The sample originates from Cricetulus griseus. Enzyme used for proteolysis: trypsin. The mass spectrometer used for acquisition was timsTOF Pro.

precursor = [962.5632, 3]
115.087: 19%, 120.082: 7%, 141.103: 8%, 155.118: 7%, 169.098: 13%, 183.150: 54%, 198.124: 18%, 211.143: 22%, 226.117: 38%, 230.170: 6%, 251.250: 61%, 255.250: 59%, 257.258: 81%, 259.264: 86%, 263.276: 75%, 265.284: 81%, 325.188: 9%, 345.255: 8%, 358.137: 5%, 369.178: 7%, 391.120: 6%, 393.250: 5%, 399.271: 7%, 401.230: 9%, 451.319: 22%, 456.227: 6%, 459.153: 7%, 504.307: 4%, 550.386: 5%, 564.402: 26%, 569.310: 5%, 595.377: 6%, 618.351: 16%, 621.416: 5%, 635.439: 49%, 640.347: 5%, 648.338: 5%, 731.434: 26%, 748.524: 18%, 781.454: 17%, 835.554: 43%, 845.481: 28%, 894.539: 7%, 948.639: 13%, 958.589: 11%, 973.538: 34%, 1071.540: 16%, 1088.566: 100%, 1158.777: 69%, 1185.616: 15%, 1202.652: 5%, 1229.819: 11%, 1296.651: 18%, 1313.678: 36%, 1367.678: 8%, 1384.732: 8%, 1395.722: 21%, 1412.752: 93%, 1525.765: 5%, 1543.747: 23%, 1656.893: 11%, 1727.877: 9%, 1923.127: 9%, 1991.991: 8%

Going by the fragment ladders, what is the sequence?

Charge 3+ and m/z 962.5632 put the neutral mass of the precursor at 2884.668 Da.

y series from the C-terminal end, starting value H2O + H+ (19.018):
y1 451.319: +432.301 = K(+304.21)
y2 564.402: +113.083 = L/I
y3 635.439: +71.037 = A
y4 748.524: +113.085 = L/I
y5 835.554: +87.030 = S
y6 948.639: +113.085 = L/I
y8 1158.777: +210.138 = possibly L/I + P
y9 1229.819: +71.042 = A
MH+ minus the last y ion: 1655.86 = a gap, left open

Reading from the N-terminal end, the b series starts at a proton (1.007):
b? 504.307: +503.300 = possibly A + Q, after taking off the terminal +304.21
b? 618.351: +114.044 = N
b? 731.434: +113.083 = L/I
b? 845.481: +114.047 = N
b? 973.538: +128.057 = Q
b? 1088.566: +115.028 = D
b? 1185.616: +97.050 = P
b? 1313.678: +128.062 = Q
b? 1412.752: +99.074 = V

Between the cleavages of b 1412.752 and y 1229.819, by the precursor mass: 244.11 = possibly F + P, or L/I + M

These singly charged ions give only part of the sequence: <503.300>NLNQDPQV<244.11>A<210.138>LSLALK[TMTpro]. Each L may be isoleucine.

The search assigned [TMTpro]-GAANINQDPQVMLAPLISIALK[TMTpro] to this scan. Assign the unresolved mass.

[TMTpro]-GAA accounts for the 503.300 gap (calc. 503.303).
ML accounts for the 244.11 gap (calc. 244.125).
PL accounts for the 210.138 gap (calc. 210.137).
Peptide mass: 2884.671 Da (calculated).

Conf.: 99%
Explained peaks: 141.10 (AP-CO internal); 169.10 (AP internal); 183.15 (PL-CO internal); 198.12 (PQ-CO internal); 211.14 (PL internal); 226.12 (PQ internal); 325.19 (PQV internal); 358.14 (NQD internal); 451.32 (y1); 456.23 (PQVM internal); 504.31 (b3); 564.40 (y2); 569.31 (PQVML internal); 595.38 (PLISIA internal); 618.35 (b4); 635.44 (y3); 640.35 (PQVMLA internal); 731.43 (b5); 748.52 (y4); 835.55 (y5); 845.48 (b6); 948.64 (y6); 973.54 (b7); 1071.54 (b8-NH3); 1088.57 (b8); 1158.78 (y8); 1185.62 (b9); 1229.82 (y9); 1296.65 (b10-NH3); 1313.68 (b10); 1395.72 (b11-NH3); 1412.75 (b11); 1525.77 (b12-H2O)